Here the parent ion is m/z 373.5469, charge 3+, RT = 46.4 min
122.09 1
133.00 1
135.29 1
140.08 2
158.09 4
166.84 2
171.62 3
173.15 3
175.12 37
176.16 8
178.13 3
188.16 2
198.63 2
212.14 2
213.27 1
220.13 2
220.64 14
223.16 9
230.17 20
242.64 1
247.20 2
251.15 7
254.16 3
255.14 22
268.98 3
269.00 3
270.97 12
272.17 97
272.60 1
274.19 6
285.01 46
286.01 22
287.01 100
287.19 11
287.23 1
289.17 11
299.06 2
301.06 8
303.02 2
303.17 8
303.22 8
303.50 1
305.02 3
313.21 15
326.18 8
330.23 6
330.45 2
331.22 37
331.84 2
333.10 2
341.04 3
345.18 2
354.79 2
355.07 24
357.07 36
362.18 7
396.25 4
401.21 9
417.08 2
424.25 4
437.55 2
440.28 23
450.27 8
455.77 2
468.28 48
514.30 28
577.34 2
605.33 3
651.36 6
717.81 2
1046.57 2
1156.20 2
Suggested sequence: (tmt)-THHIEPR (0.99)
Chemical formula: C46[13C]4H80N15[15N]O13 | Calculated monoisotopic mass: 1117.6195 Da | Mass error: -0.6 ppm | Explained intensity: 49% | Backbone bonds with an ion: 6 of 6 | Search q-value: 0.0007 | Species: Homo sapiens | Stretches of unproven order: none
Identified fragments:
  175.12 y1
  272.17 y2
  401.21 y3
  514.30 y4
  651.36 y5
  326.18 y5++
  331.22 b1
  468.28 b2
  605.33 b3
  303.17 b3++
  158.09 y1-NH3
  254.16 y2-H2O
  255.14 y2-NH3
  450.27 b2-H2O
  303.22 a1
  440.28 a2
  577.34 a3
  223.16 int HI-CO
  251.15 int HI
  230.17 intact tag

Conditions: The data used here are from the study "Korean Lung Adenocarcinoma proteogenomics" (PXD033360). This one is from Homo sapiens. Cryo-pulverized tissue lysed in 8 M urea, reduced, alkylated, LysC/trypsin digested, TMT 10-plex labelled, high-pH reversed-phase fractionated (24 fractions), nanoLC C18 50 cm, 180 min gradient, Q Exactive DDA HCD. Protease: trypsin. Mass spectrometer: Q Exactive. Fragmentation method: HCD.